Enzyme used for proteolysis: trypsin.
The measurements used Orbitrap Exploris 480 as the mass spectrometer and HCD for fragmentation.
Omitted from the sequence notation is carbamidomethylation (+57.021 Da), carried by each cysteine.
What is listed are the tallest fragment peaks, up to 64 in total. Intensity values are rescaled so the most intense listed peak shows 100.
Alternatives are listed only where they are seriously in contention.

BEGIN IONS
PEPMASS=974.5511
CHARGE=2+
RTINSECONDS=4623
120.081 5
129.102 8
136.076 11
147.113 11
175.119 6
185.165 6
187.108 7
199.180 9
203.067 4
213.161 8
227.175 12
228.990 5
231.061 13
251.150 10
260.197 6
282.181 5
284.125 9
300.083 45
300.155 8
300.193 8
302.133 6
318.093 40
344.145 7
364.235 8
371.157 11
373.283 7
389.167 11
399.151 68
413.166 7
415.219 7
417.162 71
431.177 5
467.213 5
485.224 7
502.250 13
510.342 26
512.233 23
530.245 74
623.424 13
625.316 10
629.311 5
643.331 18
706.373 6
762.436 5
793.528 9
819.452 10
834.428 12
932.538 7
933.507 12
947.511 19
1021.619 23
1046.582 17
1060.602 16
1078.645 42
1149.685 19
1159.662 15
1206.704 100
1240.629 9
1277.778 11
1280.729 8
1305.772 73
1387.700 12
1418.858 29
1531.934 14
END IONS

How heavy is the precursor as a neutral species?
First m/z − 1.00728, then × 2: 1947.088 Da.

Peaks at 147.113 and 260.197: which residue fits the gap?
Measured gap 113.084 versus residue mass 113.084: a match to leucine or isoleucine (L/I).

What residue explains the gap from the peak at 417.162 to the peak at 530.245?
Gap of 113.083 observed, consistent with residue mass 113.084 for leucine or isoleucine (L/I).

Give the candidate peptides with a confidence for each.
DDSVLIVGAGPMGLLHLLK
Estimated confidence: 0.99
Not ruled out: nothing close

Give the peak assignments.
129.10 y1-H2O, 147.11 y1, 185.17 int VL-CO, 187.11 int SV, 199.18 int LI-CO, 203.07 a2, 213.16 int VL, 227.18 int LI, 231.06 b2, 251.15 int LH, 260.20 y2, 282.18 int SVL-H2O, 284.13 int DSV-H2O, 300.08 b3-H2O, 300.19 int SVL, 302.13 int DSV, 318.09 b3, 364.24 int LLH, 373.28 y3, 389.17 a4, 399.15 b4-H2O, 415.22 int DSVL, 417.16 b4, 502.25 a5, 510.34 y4, 512.23 b5-H2O, 530.25 b5, 623.42 y5, 625.32 b6-H2O, 643.33 b6, 793.53 y7, 1021.62 y9, 1078.65 y10, 1149.69 y11, 1206.70 y12, 1305.77 y13, 1418.86 y14, 1531.93 y15

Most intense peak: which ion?
The peak at m/z 1206.704 belongs to y12, i.e. the last 12 residues (GAGPMGLLHLLK), charge 1+.

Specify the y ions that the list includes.
y1, y2, y3, y4, y5, y7, y9, y10, y11, y12, y13, y14 and y15.

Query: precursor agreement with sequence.
theoretical_mz=974.5504; error=+0.7 ppm.

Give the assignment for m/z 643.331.
The ion b6 accounts for m/z 643.331: the first 6 residues (DDSVLI), charge 1+.